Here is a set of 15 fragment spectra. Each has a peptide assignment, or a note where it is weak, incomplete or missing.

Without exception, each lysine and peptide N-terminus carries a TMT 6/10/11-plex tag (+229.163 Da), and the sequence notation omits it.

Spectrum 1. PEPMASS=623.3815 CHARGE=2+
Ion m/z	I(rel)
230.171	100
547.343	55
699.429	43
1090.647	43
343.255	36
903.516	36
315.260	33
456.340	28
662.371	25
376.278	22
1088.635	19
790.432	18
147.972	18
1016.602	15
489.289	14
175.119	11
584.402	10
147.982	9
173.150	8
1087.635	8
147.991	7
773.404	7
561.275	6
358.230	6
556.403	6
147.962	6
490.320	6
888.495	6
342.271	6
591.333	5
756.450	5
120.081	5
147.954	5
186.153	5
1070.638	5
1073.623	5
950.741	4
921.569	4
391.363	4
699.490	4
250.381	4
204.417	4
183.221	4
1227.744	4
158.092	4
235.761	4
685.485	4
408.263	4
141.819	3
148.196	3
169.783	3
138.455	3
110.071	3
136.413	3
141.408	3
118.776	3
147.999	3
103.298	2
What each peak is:
ion	m/z
y1 +K	376.278
y3 +GG	490.320
y4 +G	547.343
y5 +N[Deamidated]	662.371
y6 +Q	790.432
y7 +L	903.516
b1 +I	343.255
b2 +L	456.340
b3 +Q	584.402
b4 +N[Deamidated]	699.429
b5 +G	756.450
y6-NH3	773.404
a1	315.260
a3	556.403
intact tag	230.171
Match: ILQN[Deamidated]GGGK (prob. 99%)
Modifications: deamidation on N4; Molecular formula: C49[13C]8H98N12[15N]2O16; Cleavages seen: 6 of 7

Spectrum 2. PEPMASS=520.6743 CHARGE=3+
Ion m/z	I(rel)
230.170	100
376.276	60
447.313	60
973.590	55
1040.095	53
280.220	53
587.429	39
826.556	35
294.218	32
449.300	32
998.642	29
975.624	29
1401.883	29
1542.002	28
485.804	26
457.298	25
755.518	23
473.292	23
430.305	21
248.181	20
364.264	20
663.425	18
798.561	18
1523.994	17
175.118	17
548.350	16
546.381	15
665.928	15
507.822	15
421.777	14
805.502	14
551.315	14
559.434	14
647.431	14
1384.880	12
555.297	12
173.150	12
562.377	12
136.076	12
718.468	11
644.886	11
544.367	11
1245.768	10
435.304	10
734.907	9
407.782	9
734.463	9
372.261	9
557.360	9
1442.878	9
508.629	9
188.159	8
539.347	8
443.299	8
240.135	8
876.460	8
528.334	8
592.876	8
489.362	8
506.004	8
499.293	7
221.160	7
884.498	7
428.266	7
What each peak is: -
Match: unidentified

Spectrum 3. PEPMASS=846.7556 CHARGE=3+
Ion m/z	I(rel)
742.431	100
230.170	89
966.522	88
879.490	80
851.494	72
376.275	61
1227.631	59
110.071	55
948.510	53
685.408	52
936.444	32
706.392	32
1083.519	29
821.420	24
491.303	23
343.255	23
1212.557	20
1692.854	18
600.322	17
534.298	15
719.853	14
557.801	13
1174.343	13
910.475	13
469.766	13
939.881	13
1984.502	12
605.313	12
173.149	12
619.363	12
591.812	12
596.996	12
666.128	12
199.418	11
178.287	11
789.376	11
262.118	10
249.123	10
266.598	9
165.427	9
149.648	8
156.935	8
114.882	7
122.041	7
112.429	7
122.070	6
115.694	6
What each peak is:
ion	m/z
y1 +K	376.275
y2 +D	491.303
y3 +Q	619.363
y4 +S	706.392
y5 +D	821.420
y6 +D	936.444
y7 +F	1083.519
y8 +E	1212.557
b1 +I	343.255
b4 +INN[Deamidated]	685.408
b5 +G	742.431
b6 +H	879.490
b7 +S	966.522
b9 +FN	1227.631
b7-H2O	948.510
b9-H2O++	605.313
a6	851.494
internal FN	262.118
imm(H)	110.071
intact tag	230.170
Match: IINN[Deamidated]GHSFNVEFDDSQDK (prob. 90%) / IIN[Deamidated]NGHSFNVEFDDSQDK (prob. 5%)
Positional isomers that this scan does not fully resolve.
Modifications: deamidation on N4; Molecular formula: C105[13C]8H170N26[15N]2O38; Cleavages seen: 14 of 17

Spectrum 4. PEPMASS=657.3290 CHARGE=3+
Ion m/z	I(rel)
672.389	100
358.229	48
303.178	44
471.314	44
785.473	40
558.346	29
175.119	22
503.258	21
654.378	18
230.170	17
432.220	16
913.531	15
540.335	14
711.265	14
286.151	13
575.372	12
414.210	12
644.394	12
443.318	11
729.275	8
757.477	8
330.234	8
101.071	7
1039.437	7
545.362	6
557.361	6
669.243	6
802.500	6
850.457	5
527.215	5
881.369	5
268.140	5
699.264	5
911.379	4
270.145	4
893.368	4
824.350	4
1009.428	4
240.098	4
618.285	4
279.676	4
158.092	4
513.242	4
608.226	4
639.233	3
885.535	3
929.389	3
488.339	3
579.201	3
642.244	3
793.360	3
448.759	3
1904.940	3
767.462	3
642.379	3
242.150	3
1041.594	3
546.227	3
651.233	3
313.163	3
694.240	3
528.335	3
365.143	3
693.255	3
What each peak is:
ion	m/z
y1 +R	175.119
y2 +Q	303.178
y3 +E	432.220
y4 +A	503.258
y5 +D[Cation:Al]	642.244
y6 +S	729.275
y6++	365.143
y8 +SI	929.389
b1 +Q	358.229
b2 +I	471.314
b3 +S	558.346
b4 +N	672.389
b5 +L	785.473
b6 +Q	913.531
b7 +Q	1041.594
y1-NH3	158.092
y2-NH3	286.151
y3-H2O	414.210
y6-H2O	711.265
y7-H2O	824.350
y8-H2O	911.379
y9-H2O	1039.437
b3-H2O	540.335
b4-H2O	654.378
b5-H2O	767.462
a1	330.234
a2	443.318
a4	644.394
a5	757.477
a6	885.535
internal LQ	242.150
imm(Q)	101.071
intact tag	230.170
Match: QISNLQQSISDAEQR + an aluminium ion in place of three protons (+23.958 Da) (site open) (prob. 90%)

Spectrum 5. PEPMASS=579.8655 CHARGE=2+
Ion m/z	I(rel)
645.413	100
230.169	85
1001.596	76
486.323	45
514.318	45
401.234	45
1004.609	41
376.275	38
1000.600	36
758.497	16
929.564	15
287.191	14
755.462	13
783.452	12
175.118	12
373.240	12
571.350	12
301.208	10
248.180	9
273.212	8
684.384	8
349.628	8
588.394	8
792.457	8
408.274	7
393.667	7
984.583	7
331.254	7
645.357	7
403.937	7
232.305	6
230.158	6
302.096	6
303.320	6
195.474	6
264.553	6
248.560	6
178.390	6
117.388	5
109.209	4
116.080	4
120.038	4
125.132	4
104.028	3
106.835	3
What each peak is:
ion	m/z
y1 +K	376.275
y4 +P[Oxidation]GV	645.413
y5 +L	758.497
b1 +G	287.191
b2 +N	401.234
b3 +L	514.318
b5 +P[Oxidation]G	684.384
b6 +V	783.452
a2	373.240
a3	486.323
a6	755.462
precursor-NH3++	571.350
intact tag	230.169
Match: GNLP[Oxidation]GVK (prob. 70%) / anything else (prob. 30%)

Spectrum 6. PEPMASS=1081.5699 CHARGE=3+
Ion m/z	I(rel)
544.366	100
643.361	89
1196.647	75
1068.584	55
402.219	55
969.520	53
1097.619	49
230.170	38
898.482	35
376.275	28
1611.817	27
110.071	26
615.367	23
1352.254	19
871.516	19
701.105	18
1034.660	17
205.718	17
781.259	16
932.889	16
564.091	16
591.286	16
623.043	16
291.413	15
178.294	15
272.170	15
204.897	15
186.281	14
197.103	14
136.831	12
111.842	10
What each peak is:
ion	m/z
y1 +K	376.275
y3 +PA	544.366
y6 +AQQ	871.516
y8 +PE	1097.619
y14	1611.817
b2 +GD	402.219
b4 +IQ	643.361
b7 +PSA	898.482
b8 +A	969.520
b9 +V	1068.584
b10 +Q	1196.647
a4	615.367
imm(H)	110.071
intact tag	230.170
Match: GDIQPSAAVQPLSHPSGSGEPEAQQPAK isolated at M+1 (prob. 90%)
Modifications: only the fixed ones; Molecular formula: C134[13C]8H227N37[15N]2O47; Cleavages seen: 11 of 27

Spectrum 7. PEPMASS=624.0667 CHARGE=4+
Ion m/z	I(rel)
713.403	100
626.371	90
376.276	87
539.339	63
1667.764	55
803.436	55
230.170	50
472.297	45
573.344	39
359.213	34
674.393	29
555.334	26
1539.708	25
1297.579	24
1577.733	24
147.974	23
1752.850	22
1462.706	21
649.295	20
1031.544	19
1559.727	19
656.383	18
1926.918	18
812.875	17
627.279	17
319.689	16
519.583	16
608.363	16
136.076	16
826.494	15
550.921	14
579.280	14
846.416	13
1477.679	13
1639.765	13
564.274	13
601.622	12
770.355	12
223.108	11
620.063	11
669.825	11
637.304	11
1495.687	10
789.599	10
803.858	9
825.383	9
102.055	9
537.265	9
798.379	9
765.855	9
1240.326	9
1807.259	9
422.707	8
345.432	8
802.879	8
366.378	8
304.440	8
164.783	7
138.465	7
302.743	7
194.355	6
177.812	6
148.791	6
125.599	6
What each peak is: -
Match: none found

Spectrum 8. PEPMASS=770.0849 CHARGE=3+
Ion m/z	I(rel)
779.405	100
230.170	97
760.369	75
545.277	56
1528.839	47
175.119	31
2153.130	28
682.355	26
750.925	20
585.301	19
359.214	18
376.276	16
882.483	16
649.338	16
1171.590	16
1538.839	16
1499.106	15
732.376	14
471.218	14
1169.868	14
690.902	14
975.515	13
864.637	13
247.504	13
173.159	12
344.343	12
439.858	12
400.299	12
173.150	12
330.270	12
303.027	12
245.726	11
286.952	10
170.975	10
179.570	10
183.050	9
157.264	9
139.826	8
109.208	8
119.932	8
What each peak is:
ion	m/z
y1 +R	175.119
y5	585.301
y6 +P	682.355
y7 +P	779.405
b1 +E	359.214
b3 +AD	545.277
b5 +SQ	760.369
b9	1171.590
b10 +K	1528.839
y4-NH3	471.218
a5	732.376
intact tag	230.170
Match: EADSQPVSQKPPPPSER isolated at M+1 (prob. 99%)
Modifications: only the fixed ones; Molecular formula: C94[13C]8H165N25[15N]2O33; Cleavages seen: 8 of 16

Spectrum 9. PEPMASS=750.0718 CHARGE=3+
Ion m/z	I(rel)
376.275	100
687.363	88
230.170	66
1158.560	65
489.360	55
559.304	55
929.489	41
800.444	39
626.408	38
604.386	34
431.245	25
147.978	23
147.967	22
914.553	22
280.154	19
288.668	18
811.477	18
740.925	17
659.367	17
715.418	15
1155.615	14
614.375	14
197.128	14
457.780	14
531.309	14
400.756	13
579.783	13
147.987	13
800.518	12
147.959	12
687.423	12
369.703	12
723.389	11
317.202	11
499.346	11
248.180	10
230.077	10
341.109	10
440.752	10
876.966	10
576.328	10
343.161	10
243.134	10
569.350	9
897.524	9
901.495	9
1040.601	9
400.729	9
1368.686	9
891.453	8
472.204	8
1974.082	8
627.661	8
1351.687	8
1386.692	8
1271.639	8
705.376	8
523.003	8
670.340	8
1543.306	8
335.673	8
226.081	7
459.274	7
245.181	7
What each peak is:
ion	m/z
y1 +K	376.275
y2 +I	489.360
y2++	245.181
y3 +D	604.386
b1 +S	317.202
b2 +N	431.245
b3 +Q	559.304
b4 +Q	687.363
b5 +L	800.444
b6 +Q[Deamidated]	929.489
b4-NH3	670.340
a3	531.309
a4	659.367
a6	901.495
internal QDLD	472.204
intact tag	230.170
Match: SNQQLQ[Deamidated]QDLDLMDIK (prob. 60%) / SNQQLQQDLDLMDIK isolated at M+1 (prob. 30%)
The extra dalton could be deamidation or an isotope peak.

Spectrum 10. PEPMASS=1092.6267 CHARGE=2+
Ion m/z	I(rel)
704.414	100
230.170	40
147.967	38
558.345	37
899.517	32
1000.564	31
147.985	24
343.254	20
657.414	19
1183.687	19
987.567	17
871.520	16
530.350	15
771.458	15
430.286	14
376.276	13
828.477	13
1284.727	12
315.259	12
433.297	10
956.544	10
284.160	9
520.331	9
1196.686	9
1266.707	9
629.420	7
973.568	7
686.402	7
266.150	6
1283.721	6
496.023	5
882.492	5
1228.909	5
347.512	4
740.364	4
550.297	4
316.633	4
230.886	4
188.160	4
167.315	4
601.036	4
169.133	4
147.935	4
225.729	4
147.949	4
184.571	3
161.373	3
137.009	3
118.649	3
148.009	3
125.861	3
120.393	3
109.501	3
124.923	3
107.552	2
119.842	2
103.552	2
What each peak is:
ion	m/z
y1 +K	376.276
y2 +G	433.297
y3 +S	520.331
y5 +PS	704.414
y8 +SPV	987.567
y10 +PV	1183.687
y11 +T	1284.727
b1 +L	343.254
b2 +S	430.286
b3 +Q	558.345
b4 +V	657.414
b5 +N	771.458
b6 +G	828.477
b7 +A	899.517
b8 +T	1000.564
b10 +PV	1196.686
b11 +S	1283.721
y5-H2O	686.402
b7-NH3	882.492
a1	315.259
a3	530.350
a4	629.420
a7	871.520
internal PVS-H2O	266.150
internal PVS	284.160
intact tag	230.170
Match: LSQVNGATPVSPVPSSGK isolated at M+1 (prob. 99%)
Modifications: only the fixed ones; Molecular formula: C90[13C]8H165N23[15N]2O30; Cleavages seen: 14 of 17

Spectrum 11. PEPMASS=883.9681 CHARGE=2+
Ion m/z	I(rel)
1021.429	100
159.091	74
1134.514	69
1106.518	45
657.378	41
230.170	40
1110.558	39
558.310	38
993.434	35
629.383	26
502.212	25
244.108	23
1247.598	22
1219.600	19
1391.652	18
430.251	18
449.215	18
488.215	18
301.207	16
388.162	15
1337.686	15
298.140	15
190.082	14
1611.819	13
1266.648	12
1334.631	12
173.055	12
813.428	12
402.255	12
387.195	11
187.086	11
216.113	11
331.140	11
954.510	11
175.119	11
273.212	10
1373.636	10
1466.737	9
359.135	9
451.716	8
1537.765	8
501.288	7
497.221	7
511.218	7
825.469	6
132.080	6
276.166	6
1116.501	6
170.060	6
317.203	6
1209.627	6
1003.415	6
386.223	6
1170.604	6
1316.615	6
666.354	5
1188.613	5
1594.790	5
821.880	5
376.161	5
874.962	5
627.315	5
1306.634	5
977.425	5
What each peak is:
ion	m/z
y1 +R	175.119
y2 +T	276.166
y5 +SIW[Trp->Kynurenin]	666.354
y6 +F	813.428
y9 +PAE	1110.558
y10 +V	1209.627
y11 +G	1266.648
y12 +A	1337.686
y13 +E	1466.737
b1 +A	301.207
b2 +E	430.251
b3 +A	501.288
b4 +G	558.310
b5 +V	657.378
b7 +PA	825.469
b8 +E	954.510
b10 +FS	1188.613
y3-NH3	449.215
b10-H2O	1170.604
a1	273.212
a2	402.255
a5	629.383
precursor-H2O++	874.962
internal PAE	298.140
imm(W)	159.091
intact tag	230.170
Match: AEAGVPAEFSIW[Trp->Kynurenin]TR (prob. 90%)
Modifications: oxidation to kynurenine on W12; Molecular formula: C77[13C]4H124N19[15N]O24; Cleavages seen: 11 of 13

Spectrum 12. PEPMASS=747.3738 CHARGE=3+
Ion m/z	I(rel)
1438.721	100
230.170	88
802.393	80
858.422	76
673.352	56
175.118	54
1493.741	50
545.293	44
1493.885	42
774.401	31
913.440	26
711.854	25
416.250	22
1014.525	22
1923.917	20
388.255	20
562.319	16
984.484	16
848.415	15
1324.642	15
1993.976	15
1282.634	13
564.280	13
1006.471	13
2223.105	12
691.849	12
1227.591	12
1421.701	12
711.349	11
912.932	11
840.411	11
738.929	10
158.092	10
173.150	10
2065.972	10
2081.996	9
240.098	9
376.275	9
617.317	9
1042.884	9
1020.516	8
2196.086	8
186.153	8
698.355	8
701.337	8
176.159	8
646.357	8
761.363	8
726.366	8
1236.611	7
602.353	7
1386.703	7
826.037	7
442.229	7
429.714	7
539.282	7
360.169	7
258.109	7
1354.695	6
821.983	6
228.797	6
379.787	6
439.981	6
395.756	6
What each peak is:
ion	m/z
y1 +R	175.118
y6	617.317
y8 +GS	761.363
y9 +P	858.422
y9++	429.714
y10 +R	1014.525
y14	1438.721
y16++ +QE	848.415
y17++ +E	912.932
b1 +W	416.250
b2 +E	545.293
b3 +Q	673.352
b4 +E	802.393
b9++	691.849
b15	1923.917
y1-NH3	158.092
y9-H2O	840.411
y12-NH3	1227.591
y13-NH3	1324.642
y14-NH3	1421.701
y14-NH3++	711.349
a1	388.255
a4	774.401
internal EQ-H2O	240.098
internal EQ	258.109
intact tag	230.170
Match: WEQEPPTERPGSGWGAAR (prob. 99%)
Modifications: only the fixed ones; Molecular formula: C96[13C]4H147N28[15N]O30; Cleavages seen: 10 of 17

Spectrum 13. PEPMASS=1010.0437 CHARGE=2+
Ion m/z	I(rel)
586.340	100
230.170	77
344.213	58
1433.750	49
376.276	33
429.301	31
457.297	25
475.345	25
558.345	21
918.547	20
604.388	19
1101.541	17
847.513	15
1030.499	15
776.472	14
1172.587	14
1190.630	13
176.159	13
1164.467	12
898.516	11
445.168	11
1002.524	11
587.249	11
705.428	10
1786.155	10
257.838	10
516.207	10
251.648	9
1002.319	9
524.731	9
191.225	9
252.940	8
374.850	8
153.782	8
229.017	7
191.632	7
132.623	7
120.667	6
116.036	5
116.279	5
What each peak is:
ion	m/z
y1 +K	376.276
y2 +V	475.345
y3 +E	604.388
y4 +T	705.428
y5 +A	776.472
y6 +A	847.513
y7 +A	918.547
y11	1433.750
b1 +N	344.213
b2 +L	457.297
b3 +E	586.340
b6 +PEW[Dioxidation]	1030.499
b7 +A	1101.541
b8 +A	1172.587
y9-NH3	1190.630
a2	429.301
a3	558.345
internal PEW[Dioxidation]	445.168
internal PEW[Dioxidation]A	516.207
internal PEW[Dioxidation]AA	587.249
intact tag	230.170
Match: NLEPEW[Dioxidation]AAAATEVK (prob. 85%) / anything else (prob. 15%)
Modifications: dioxidation on W6; Molecular formula: C84[13C]8H145N19[15N]2O29; Cleavages seen: 11 of 13

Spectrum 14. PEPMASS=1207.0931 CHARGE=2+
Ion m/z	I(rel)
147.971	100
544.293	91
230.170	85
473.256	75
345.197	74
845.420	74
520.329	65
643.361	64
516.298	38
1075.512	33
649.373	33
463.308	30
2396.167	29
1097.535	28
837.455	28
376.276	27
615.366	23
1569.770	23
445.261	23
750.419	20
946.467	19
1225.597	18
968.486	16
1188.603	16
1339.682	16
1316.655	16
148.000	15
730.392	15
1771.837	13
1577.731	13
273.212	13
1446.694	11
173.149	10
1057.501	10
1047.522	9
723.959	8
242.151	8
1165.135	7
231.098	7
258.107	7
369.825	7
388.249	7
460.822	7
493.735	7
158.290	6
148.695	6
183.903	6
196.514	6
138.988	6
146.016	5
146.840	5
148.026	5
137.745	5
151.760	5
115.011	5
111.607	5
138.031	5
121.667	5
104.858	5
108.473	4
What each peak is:
ion	m/z
y1 +K	376.276
y2 +S	463.308
y3 +G	520.329
y4 +E	649.373
y5 +T	750.419
y6 +S	837.455
y7 +M	968.486
y8 +E	1097.535
y9 +Q	1225.597
b1 +D	345.197
b2 +Q	473.256
b3 +A	544.293
b4 +V	643.361
b5 +S	730.392
b6 +D	845.420
b7 +T	946.467
b8 +E	1075.512
b9 +L	1188.603
b10 +Q	1316.655
b8-H2O	1057.501
a2	445.261
a3	516.298
a4	615.366
a8	1047.522
internal TE	231.098
internal LQ	242.151
internal QE	258.107
intact tag	230.170
Match: DQAVSDTELQEMSTEGSK (prob. 99%)
Modifications: only the fixed ones; Molecular formula: C93[13C]8H167N23[15N]2O40S; Cleavages seen: 17 of 17; Specificity: one end was not made by the enzyme

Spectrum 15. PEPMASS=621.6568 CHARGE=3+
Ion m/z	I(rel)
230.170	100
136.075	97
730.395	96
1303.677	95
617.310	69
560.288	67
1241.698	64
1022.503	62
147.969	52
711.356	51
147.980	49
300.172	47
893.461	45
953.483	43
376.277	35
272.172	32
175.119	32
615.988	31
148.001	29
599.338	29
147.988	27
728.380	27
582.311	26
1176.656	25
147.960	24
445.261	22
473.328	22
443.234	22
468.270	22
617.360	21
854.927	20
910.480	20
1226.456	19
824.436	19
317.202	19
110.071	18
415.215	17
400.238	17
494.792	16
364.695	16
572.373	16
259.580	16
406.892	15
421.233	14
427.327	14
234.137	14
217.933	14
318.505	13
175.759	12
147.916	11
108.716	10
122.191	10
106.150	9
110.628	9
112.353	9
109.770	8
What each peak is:
ion	m/z
y1 +R	175.119
y2 +P	272.172
y5 +NGR	599.338
y5++	300.172
y6 +E	728.380
y6++	364.695
y7++ +I	421.233
y11	1303.677
b1 +S	317.202
b2 +Q	445.261
b3 +N[Deamidated]	560.288
b4 +G	617.310
b5 +L	730.395
b6 +Y	893.461
b7 +E	1022.503
y4-NH3	468.270
y5-NH3	582.311
y6-NH3	711.356
y7-NH3	824.436
y8-NH3	953.483
imm(Y)	136.075
intact tag	230.170
Match: SQN[Deamidated]GLYEIENGRPR (prob. 99%)
Modifications: deamidation on N3; Molecular formula: C76[13C]4H128N23[15N]O27; Cleavages seen: 11 of 13

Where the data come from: Sample origin: Canis lupus familiaris. Digested with trypsin. Spectra were acquired on Orbitrap Fusion Lumos.